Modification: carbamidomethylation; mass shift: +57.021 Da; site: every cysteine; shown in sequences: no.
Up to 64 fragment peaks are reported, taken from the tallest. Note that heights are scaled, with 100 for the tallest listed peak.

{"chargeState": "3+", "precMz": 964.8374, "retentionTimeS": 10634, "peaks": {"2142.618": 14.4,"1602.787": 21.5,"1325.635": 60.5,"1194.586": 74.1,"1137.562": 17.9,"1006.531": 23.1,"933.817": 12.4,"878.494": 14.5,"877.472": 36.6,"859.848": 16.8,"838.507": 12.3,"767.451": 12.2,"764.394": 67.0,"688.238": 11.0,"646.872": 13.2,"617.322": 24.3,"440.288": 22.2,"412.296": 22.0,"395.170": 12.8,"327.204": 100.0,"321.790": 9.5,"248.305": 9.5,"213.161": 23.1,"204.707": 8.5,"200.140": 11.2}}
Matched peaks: 213.16 b2; 327.20 b3; 412.30 a4; 440.29 b4; 617.32 y5; 764.39 y6; 838.51 b8; 877.47 y7; 1006.53 y8; 1137.56 y9; 1194.59 y10; 1325.64 y11
Call: LVNIPVTTPENLYLMGMELFEEALR
Conf.: 90%
Alternative assignments: n/a
Calculated monoisotopic mass: 2891.4813 Da
Mass error: +3.1 ppm
Share of listed intensity explained: 74%
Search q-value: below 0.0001
Species: Mus musculus
Observed mass: 2891.490 Da
Residues whose order the peaks leave open: L1-V2, P5-T8, P9-L14, E21-R25

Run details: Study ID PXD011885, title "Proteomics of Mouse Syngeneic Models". The sample analysed here came from Mus musculus. Recorded for this sample: strain: A20; tumor type: B cell lymphoma; extract: membrane-enriched fraction. The digest was prepared with trypsin. Measured on Q Exactive (HCD).